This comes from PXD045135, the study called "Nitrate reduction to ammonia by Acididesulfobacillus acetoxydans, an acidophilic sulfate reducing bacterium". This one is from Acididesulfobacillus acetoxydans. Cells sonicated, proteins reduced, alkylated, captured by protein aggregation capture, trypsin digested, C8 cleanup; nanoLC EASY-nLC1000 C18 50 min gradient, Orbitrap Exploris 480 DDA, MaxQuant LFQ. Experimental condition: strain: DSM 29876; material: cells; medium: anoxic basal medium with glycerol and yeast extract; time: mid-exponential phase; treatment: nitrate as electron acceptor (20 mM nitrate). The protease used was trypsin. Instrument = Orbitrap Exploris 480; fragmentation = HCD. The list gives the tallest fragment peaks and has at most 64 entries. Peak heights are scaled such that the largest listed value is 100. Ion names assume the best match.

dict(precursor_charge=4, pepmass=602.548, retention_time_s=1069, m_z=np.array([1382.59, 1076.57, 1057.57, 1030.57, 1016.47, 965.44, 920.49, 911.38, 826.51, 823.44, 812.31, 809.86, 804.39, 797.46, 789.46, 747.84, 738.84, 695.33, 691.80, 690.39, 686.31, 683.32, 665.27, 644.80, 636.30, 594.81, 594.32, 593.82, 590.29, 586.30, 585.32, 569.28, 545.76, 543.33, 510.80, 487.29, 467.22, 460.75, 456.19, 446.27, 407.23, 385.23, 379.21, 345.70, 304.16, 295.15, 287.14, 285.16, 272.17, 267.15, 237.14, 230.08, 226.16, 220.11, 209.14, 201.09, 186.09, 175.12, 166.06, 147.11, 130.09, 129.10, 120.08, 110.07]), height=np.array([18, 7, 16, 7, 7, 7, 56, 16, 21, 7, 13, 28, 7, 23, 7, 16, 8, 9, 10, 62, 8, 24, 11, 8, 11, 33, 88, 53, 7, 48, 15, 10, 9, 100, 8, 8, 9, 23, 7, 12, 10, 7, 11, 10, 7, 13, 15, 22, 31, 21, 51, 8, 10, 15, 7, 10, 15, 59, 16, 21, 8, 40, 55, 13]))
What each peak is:
* 110.07 = imm(H)
* 120.08 = imm(F)
* 175.12 = y1
* 209.14 = a2
* 237.14 = b2
* 272.17 = y5(2+)
* 345.70 = y6(2+)
* 446.27 = y4
* 543.33 = y5
* 594.81 = y11-H2O(2+)
* 644.80 = b12(2+)
* 686.31 = b13-H2O(2+)
* 690.39 = y6
* 695.33 = b13(2+)
* 789.46 = y7
* 809.86 = b15(2+)
* 1016.47 = b9
Rank 1: VHPNSHVNMGQSTNDVFPTAVR [highly likely]
Calculated monoisotopic mass: 2406.1499 Da; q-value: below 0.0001; Protein match: Aspartate ammonia-lyase (DEACI_0064, A0A8S0WDQ2); Location: 125-146; Neutral mass: 2406.163 Da; Order not shown by the fragments: V1-H2, P3-M9, G10-S12, N14-D15, T19-V21